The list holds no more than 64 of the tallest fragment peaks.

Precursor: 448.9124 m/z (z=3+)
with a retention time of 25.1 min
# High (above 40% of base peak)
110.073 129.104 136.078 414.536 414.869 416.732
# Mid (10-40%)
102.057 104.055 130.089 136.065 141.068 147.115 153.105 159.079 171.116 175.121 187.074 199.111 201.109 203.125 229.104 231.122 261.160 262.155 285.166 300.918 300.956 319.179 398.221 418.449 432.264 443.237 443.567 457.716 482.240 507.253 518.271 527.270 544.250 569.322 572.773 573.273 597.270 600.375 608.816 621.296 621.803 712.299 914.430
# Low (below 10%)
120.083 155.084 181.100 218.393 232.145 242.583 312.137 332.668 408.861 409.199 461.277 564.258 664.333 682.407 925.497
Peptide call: KYQNELHGTVR
Match confidence: 0.99
Lower-ranked matches: nothing close
Chemical formula: C58H93N19O18 | Calculated mass: 1343.6946 Da | Share of listed intensity explained: 22% | Cleavages seen: 6 of 10 | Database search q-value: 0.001 | Precursor neutral mass: 1343.715 Da
Fragment assignments: 175.121 (y1), 432.264 (y4), 569.322 (y5), 285.166 (y5(2+)), 682.407 (y6), 925.497 (y8), 608.816 (y10(2+)), 527.270 (b9-H2O(2+)), 443.237 (prec-NH3(3+)), 102.057 (immonium E), 110.073 (immonium H), 136.078 (immonium Y)

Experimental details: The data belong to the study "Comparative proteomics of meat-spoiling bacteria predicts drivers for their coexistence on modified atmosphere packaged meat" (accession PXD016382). The sample: material: bacterial cells; medium: meat simulation medium; time: exponential growth phase. Proteins were cut into peptides with trypsin. Measured on Q Exactive HF-X (HCD).